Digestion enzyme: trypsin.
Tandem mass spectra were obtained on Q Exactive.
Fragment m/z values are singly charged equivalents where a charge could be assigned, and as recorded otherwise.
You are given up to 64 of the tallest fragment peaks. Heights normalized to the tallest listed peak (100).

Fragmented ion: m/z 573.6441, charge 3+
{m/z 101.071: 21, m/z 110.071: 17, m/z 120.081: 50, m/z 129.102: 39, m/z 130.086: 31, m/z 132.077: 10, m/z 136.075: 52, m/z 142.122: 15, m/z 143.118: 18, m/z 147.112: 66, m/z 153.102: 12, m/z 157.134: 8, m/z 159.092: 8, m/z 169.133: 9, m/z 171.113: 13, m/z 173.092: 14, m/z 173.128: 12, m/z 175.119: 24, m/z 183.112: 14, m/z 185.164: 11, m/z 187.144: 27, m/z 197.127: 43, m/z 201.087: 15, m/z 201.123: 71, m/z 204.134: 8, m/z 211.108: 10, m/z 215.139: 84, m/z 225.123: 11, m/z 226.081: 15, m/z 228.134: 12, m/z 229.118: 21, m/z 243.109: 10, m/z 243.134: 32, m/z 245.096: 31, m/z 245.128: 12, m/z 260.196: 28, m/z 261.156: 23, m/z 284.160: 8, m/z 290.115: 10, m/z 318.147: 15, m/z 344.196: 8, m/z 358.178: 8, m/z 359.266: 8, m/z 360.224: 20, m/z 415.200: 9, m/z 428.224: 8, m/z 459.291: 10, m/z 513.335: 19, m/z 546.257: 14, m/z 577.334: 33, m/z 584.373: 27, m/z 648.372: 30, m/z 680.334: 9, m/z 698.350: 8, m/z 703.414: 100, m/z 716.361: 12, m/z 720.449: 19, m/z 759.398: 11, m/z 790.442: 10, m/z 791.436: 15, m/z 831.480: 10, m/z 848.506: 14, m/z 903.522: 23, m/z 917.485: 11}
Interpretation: ITSPM(ox)LGLNQAAM(ox)VLK
Match probability: 0.99
Runners-up: none
Chemical formula: C74H131N19O23S2
Calculated monoisotopic mass: 1717.9107 Da
Error: -0.1 ppm
Intensity explained: 40%
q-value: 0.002
Measured neutral mass: 1717.910 Da
Order not shown by the fragments: I1-T2, S3-M5, L6-G7, L8-Q10, A12-M13
Matched peaks: y1 147.112 | y2 260.196 | y3 359.266 | y5 577.334 | y6 648.372 | b2 215.139 | b5 546.257 | b7 716.361 | y1-18 129.102 | y1-17 130.086 | y5-64 513.335 | y6-64 584.373 | y7-17 759.398 | b2-18 197.127 | b3-18 284.160 | b7-18 698.350 | a2 187.144 | int(AAM(ox)) 290.115 | int(M(ox)LG) 318.147 | int(PM(ox)L) 358.178 | int(PM(ox)LG) 415.200 | immonium Q 101.071